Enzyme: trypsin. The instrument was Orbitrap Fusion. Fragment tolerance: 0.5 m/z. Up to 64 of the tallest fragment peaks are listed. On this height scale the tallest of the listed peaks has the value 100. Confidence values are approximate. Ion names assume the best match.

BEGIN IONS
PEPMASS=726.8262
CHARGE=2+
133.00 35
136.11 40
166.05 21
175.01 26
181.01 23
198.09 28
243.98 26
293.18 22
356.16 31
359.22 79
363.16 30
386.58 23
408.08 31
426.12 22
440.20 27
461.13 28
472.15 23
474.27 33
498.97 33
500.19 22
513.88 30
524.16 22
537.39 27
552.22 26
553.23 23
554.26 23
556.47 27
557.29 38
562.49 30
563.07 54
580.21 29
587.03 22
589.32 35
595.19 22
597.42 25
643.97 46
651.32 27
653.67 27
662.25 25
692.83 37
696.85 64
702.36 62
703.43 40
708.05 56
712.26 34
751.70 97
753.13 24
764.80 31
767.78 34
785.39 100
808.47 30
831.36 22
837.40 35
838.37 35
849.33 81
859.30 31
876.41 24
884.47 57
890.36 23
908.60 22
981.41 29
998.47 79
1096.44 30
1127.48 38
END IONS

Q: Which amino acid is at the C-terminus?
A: The residue is arginine (R).

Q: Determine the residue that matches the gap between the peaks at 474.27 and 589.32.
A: Between the peaks lies a gap of 115.05, matching aspartate (D), for which the residue mass is 115.03.

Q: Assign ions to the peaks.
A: 175.01: y1+ | 359.22: y3+ | 474.27: y4+ | 589.32: y5+ | 702.36: y6+ | 849.33: y7+ | 831.36: y7-H2O+ | 243.98: b2-H2O+ | 363.16: a3+

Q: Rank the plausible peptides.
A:
1. NM(ox)ENVM(ox)IDDAIR 99%

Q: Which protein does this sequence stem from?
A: cysteine synthase (Tery_4742, Q10VM5), residues 239 to 250.